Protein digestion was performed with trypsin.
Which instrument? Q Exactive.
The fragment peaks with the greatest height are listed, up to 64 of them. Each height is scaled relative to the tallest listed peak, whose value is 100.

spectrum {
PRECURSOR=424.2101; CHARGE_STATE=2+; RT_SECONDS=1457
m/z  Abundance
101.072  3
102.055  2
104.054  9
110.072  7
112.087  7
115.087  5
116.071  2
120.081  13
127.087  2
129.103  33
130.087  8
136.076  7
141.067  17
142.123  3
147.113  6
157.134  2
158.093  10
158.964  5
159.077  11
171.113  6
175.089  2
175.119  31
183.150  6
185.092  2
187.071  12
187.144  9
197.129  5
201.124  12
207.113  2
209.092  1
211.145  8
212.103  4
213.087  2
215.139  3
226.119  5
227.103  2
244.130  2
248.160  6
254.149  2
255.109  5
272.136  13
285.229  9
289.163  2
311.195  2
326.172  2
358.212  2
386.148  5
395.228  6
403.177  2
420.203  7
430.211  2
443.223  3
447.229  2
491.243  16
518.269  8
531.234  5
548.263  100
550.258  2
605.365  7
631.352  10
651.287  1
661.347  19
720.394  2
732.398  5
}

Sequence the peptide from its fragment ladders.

For precursor m/z 424.2101 and charge 2+: neutral mass 846.406 Da.

y series, C-terminal end first, starting from the mass of water plus a proton (19.018):
y1 175.119: +156.101 = R
y2 289.163: +114.044 = N
y3 420.203: +131.040 = M
y4 491.243: +71.040 = A
y5 548.263: +57.020 = G
y6 661.347: +113.084 = L/I
From the end of the y ladder to the whole peptide (MH+): 186.07 = possibly W, or A + D, or E + G

Together the steps give (186.07 Da)LGAMNR, with each open stretch written as its mass. Any L could be I.

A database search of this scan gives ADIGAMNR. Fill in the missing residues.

AD accounts for the 186.07 gap (calc. 186.064).
Peptide mass: 846.402 Da (calculated).

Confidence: 99%
Peak labels: 175.119 y1 +R | 289.163 y2 +N | 420.203 y3 +M | 491.243 y4 +A | 548.263 y5 +G | 661.347 y6 +I | 187.071 b2 +AD | 158.093 y1-17 | 272.136 y2-17 | 403.177 y3-17 | 531.234 y5-17 | 159.077 a2 | 171.113 int(IG) | 104.054 imm. M | 112.087 imm. R-17
Likely also present: ITLANGTR, 2+, precursor 423.25. Ions: 215.139 b2 | 447.229 y4 | 518.269 y5 | 631.352 y6 | 732.398 y7